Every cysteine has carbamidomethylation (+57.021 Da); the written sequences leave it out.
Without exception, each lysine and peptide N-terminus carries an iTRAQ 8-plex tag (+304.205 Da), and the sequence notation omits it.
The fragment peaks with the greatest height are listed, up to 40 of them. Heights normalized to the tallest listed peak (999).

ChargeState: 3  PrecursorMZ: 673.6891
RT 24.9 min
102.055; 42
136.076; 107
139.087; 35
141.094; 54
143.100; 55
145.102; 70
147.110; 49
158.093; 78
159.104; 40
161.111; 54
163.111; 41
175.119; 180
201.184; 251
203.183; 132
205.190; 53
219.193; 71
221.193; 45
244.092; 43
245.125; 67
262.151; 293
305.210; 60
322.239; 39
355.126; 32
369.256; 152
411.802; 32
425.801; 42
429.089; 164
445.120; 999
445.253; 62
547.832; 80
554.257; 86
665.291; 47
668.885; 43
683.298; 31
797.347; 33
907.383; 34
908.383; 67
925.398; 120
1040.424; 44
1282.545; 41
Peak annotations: {"175.119": "y1", "262.151": "y2", "554.257": "y4", "683.298": "y5", "797.347": "y6", "925.398": "y7", "1040.424": "y8", "1282.545": "y10", "369.256": "b1 2+", "425.801": "b2 2+", "547.832": "b4 2+", "668.885": "b6 2+", "158.093": "y1-NH3", "245.125": "y2-NH3", "665.291": "y5-H2O", "907.383": "y7-H2O", "908.383": "y7-NH3", "102.055": "imm(E)", "136.076": "imm(Y)", "305.210": "intact tag"}
Hits: {"KLEDQNEYESR": 0.99}
Chemical formula: C72[13C]14H139N23[15N]2O30 | Calculated monoisotopic mass: 2018.0530 Da | Error: -3.7 ppm | Intensity explained: 41% | Backbone bonds with an ion: 9 of 10 | Protein match: Oxysterol-binding protein (Osbpl9, A0A8I6ANM6) | Residues: 679-689 | Precursor neutral mass: 2018.045 Da | Residues the ladder does not order: Y8-E9

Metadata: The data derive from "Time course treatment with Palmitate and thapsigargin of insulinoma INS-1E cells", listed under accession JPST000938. The sample is from Rattus rattus. enzyme=trypsin. The peptide ions were fragmented by HCD; the mass spectrometer was LTQ Orbitrap Velos.